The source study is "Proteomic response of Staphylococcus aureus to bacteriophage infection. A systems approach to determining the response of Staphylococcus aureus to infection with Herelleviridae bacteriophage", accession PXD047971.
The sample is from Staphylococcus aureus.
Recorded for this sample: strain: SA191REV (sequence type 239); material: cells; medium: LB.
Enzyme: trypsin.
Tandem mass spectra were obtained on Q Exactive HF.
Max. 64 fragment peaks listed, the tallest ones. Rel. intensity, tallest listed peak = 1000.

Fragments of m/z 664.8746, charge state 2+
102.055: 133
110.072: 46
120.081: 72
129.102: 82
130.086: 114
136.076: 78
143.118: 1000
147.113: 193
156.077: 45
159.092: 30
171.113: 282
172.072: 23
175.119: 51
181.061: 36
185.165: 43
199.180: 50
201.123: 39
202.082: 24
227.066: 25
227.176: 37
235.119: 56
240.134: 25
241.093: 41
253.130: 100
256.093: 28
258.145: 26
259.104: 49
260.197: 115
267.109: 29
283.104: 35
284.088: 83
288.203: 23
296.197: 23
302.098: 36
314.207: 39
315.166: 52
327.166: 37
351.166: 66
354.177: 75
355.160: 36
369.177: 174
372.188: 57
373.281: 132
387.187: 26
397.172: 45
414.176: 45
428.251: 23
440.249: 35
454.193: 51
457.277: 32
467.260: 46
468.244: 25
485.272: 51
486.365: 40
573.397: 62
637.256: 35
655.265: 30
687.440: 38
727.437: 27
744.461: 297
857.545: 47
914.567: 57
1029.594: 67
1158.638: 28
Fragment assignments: a2 = 143.118, y7 = 744.461, b2 = 171.113, y1 = 147.113, imm. E = 102.055, y3 = 373.281, y2 = 260.197, y1-NH3 = 130.086, int(EN[Deamidated]G-H2O) = 284.088, y1-H2O = 129.102, y10 = 1029.594, y5 = 573.397, y9 = 914.567, int(IGNS) = 372.188, int(NSI) = 315.166, b5-H2O = 454.193, int(IL-CO) = 199.180, int(GNS) = 259.104, y8 = 857.545, b4-H2O = 397.172, int(GNS-H2O) = 241.093, y4 = 486.365, int(SI) = 201.123, int(SIL) = 314.207, y6 = 687.440, int(IL) = 227.176, int(EN[Deamidated]G) = 302.098, y11 = 1158.638, y7-NH3 = 727.437, int(NS) = 202.082, int(NSIL) = 428.251, int(GN) = 172.072, int(SIL-H2O) = 296.197
Best match: GIEN[Deamidated]GIGNSILIK
Conf.: confident, 99%
Lower-ranked matches: none in contention
Chemical formula: C58H101N15O20; Theoretical neutral mass: 1327.7347 Da; Matched intensity: 70%; Cleavages seen: 11 of 12; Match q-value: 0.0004; Precursor neutral mass: 1327.735 Da; Order not shown by the fragments: G1-I2